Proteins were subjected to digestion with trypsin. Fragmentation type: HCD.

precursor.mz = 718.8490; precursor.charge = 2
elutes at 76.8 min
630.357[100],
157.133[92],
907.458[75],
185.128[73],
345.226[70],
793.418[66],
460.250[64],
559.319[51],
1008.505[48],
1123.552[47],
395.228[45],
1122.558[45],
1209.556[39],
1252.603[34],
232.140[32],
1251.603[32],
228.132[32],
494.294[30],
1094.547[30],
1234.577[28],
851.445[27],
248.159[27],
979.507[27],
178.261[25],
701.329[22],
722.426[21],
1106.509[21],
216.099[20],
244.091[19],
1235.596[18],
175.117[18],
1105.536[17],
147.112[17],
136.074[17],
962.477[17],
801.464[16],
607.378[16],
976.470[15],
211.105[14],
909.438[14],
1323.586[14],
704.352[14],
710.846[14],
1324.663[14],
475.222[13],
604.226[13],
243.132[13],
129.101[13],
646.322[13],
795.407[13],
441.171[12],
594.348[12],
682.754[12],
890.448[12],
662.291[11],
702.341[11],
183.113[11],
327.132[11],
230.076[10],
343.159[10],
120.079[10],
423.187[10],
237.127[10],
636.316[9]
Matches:
#1 LNDDQEDIVFTK (confident)
Chemical formula: C62H97N15O24 | Theoretical neutral mass: 1435.6831 Da | Explained intensity: 19% | Observed mass: 1435.683 Da | Residues the ladder does not order: L1-N2, E6-D7
What each peak is:
147.112,y(1)
248.159,y(2)
395.228,y(3)
494.294,y(4)
607.378,y(5)
851.445,y(7)
979.507,y(8)
1209.556,y(10)
228.132,b(2)
343.159,b(3)
129.101,y(1)-H2O
962.477,y(8)-NH3
211.105,b(2)-NH3
120.079,imm(F)